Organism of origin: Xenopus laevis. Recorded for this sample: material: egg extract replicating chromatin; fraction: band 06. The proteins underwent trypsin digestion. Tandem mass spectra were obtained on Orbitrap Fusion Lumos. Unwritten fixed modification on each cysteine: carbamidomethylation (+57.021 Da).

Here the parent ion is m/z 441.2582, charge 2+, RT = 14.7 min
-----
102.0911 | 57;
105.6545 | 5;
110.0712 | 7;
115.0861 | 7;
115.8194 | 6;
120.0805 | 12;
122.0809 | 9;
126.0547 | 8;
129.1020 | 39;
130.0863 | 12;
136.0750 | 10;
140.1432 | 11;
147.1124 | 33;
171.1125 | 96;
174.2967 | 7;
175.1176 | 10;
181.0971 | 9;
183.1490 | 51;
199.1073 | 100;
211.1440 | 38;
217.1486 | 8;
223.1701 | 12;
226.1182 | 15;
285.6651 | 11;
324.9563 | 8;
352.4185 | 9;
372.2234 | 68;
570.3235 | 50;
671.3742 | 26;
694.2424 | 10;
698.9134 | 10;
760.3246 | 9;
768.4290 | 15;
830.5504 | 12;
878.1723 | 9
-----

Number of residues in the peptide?
8 residues long.

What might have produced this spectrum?
LPTPTPQK (confidence 0.98)

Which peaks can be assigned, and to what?
147.11 -> y1+, 372.22 -> y3+, 570.32 -> y5+, 285.67 -> y5++, 671.37 -> y6+, 768.43 -> y7+, 211.14 -> b2+, 129.10 -> y1-H2O+, 130.09 -> y1-NH3+, 183.15 -> a2+

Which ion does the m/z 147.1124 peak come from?
The ion y1+ gives the peak at m/z 147.1124; it corresponds to the last residue (K), charge 1+.

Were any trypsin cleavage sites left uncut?
None.